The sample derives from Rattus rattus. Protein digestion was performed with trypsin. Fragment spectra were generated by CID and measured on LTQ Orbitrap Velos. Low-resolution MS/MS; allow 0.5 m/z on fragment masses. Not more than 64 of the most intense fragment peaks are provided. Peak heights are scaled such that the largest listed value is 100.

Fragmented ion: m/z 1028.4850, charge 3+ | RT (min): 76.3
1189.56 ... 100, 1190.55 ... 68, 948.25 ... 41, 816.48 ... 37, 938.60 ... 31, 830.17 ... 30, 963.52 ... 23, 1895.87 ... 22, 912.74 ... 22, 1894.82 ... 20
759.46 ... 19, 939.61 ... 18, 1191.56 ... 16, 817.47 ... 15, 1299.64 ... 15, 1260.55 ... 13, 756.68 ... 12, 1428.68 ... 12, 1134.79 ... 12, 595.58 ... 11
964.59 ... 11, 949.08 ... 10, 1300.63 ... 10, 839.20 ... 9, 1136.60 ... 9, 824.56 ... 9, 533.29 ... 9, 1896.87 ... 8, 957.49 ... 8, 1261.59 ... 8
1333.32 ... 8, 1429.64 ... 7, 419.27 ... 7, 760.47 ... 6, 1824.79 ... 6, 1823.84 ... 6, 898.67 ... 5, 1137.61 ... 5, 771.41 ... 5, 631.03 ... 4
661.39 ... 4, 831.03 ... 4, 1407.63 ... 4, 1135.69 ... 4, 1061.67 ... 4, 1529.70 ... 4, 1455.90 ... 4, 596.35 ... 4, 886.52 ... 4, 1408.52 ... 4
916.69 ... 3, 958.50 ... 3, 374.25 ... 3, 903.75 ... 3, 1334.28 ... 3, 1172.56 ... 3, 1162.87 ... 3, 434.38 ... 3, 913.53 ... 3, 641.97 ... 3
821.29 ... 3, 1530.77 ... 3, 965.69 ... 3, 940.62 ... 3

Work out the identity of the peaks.
419.27	y3
759.46	y6
816.48	y7
963.52	y8
1189.56	y10
595.58	y10^2+
1260.55	y11
631.03	y11^2+
1407.63	y12
434.38	b1
661.39	b3
824.56	b4
938.60	b5
1136.60	b7
1299.64	b8
1428.68	b9
1529.70	b10
839.20	b11^2+
1823.84	b12
912.74	b12^2+
1894.82	b13
948.25	b13^2+
1134.79	b16^2+
1333.32	b20^2+
1172.56	y10-NH3
830.17	b11-H2O^2+
533.29	y4 or b2
760.47	y6 iso1
817.47	y7 iso1
939.61	b5 iso1
964.59	y8 iso1
1137.61	b7 iso1
1190.55	y10 iso1
1261.59	y11 iso1
1300.63	b8 iso1
1408.52	y12 iso1
1429.64	b9 iso1
1530.77	b10 iso1
1824.79	b12 iso1
1895.87	b13 iso1

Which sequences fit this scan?
* (+304.21)-EVQYNPTYETM(+15.99)FAPEFGPENPFR - 99%

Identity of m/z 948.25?
m/z 948.25 is b13^2+: the first 13 residues (EVQYNPTYETMFA), charge 2+.